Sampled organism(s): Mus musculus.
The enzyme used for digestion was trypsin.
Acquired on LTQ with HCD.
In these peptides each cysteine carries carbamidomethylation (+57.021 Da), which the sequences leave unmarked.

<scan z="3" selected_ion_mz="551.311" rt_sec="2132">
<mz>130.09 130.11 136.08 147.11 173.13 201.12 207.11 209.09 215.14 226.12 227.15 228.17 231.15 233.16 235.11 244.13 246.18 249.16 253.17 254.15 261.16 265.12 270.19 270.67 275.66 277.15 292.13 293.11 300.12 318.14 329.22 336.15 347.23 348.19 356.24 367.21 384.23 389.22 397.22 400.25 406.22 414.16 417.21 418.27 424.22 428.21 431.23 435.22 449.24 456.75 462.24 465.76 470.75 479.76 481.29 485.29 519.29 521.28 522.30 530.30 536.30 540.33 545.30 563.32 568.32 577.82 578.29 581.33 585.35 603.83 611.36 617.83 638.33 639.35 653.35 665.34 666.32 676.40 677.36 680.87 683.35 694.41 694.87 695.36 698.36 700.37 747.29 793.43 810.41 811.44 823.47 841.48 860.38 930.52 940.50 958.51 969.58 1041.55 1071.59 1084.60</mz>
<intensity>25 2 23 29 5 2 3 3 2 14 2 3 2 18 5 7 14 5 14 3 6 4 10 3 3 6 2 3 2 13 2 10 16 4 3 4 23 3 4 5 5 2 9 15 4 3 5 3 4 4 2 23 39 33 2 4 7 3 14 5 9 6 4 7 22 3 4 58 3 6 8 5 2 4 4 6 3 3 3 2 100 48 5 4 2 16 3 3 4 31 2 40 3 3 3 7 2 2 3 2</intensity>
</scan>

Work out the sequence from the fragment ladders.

Precursor m/z 551.311, charge 3+, neutral mass 1650.911 Da.

Reading from the C-terminal end, the y series starts at water plus a proton (19.018):
y1 147.11: +128.09 = K
y2 246.18: +99.07 = V
y3 347.23: +101.05 = T
y4 418.27: +71.04 = A
y5 581.33: +163.06 = Y
y6 694.41: +113.08 = L/I
y7 841.48: +147.07 = F
y8 969.58: +128.10 = K
y9 1084.60: +115.02 = D
End of the y ladder to MH+: 567.32 = residues left unassigned

For the b series, read from the N-terminus and start from a proton (1.007):
b2 270.19: +269.18 = a gap that could be L/I + R
b3 384.23: +114.04 = N
b4 481.29: +97.06 = P
b5 568.32: +87.03 = S
b6 683.35: +115.03 = D
b7 811.44: +128.09 = K
b8 958.51: +147.07 = F
b9 1071.59: +113.08 = L/I

From these steps alone: [gap 269.18]NPSDKFLYATVK. Leu and Ile weigh the same, so both are written L.

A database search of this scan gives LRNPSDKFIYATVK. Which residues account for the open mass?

LR weighs 269.185, for the gap of 269.18.
The whole peptide comes to 1650.909 Da, against 1650.911 measured.

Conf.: high, 99%
What each peak is: y1-NH3 130.09, imm(Y) 136.08, y1 147.11, y4-NH3^2 201.12, int YA-CO 207.11, y2-H2O 228.17, int FI-CO 233.16, int YA 235.11, int DK 244.13, y2 246.18, int IY-CO 249.16, b2-NH3 253.17, int FI 261.16, b2 270.19, b5-H2O^2 275.66, int IY 277.15, int PSD 300.12, int YAT-H2O 318.14, y3-H2O 329.22, int YAT 336.15, y3 347.23, int IYA 348.19, a3 356.24, b3-NH3 367.21, b3 384.23, b7-H2O^2 397.22, y4-H2O 400.25, b7^2 406.22, int NPSD 414.16, y4 418.27, int FIY 424.22, int PSDK 428.21, int YATV 435.22, int IYAT 449.24, b8-H2O^2 470.75, b8^2 479.76, b4 481.29, y8^2 485.29, b9^2 536.30, a5 540.33, parent-H2O^3 545.30, y5-H2O 563.32, b5 568.32, y5 581.33, b10^2 617.83, b11^2 653.35, b6-H2O 665.34, b6-NH3 666.32, y6-H2O 676.40, b6 683.35, y6 694.41, b12-H2O^2 694.87, b12-NH3^2 695.36, b7-H2O 793.43, b7 811.44, y7-H2O 823.47, y7 841.48, a8 930.52, b8-H2O 940.50, b8 958.51, y8 969.58, b9 1071.59, y9 1084.60